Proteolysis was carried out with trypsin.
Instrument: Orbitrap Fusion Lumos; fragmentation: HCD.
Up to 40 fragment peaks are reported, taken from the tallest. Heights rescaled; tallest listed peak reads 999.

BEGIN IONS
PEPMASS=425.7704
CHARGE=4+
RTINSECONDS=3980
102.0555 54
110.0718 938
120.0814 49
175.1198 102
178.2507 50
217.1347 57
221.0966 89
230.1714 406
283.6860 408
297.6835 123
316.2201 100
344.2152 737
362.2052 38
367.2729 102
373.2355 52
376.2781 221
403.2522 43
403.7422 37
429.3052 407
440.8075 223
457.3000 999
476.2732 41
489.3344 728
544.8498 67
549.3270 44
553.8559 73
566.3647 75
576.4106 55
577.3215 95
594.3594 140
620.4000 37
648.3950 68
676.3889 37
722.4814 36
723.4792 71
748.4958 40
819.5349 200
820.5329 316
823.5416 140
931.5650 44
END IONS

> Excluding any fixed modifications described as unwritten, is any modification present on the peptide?
Yes. Mods: a TMT 6/10/11-plex tag on the N-terminus, a TMT 6/10/11-plex tag on K7 and a TMT 6/10/11-plex tag on K8.

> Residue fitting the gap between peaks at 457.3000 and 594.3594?
The gap equals 137.0594 and corresponds to histidine (H), which has a residue mass of 137.0589.

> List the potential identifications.
(+229.16)-NLHEPFK(+229.16)K(+229.16) (almost certain, 99%)

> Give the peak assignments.
457.30	b2
110.07	Imm-H
344.22	b1
489.33	y4++
429.31	a2
230.17	cleaved tag
440.81	y3++
376.28	y1
594.36	b3
297.68	b3++
367.27	y2++
316.22	a1
566.36	a3
553.86	y5++
544.85	y5-H2O++
102.06	Imm-E
120.08	Imm-F
362.21	b4++

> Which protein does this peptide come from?
histidine kinase (Dhaf_3229, B8G1J5), residues 250 to 257.

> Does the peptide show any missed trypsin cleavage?
Missed after K7; count 1.

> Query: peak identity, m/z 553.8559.
It is y5++ at m/z 553.8559: the last 5 residues (EPFKK), charge 2+.

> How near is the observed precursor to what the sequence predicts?
The error is +7.9 ppm, given a calculated m/z of 425.7670.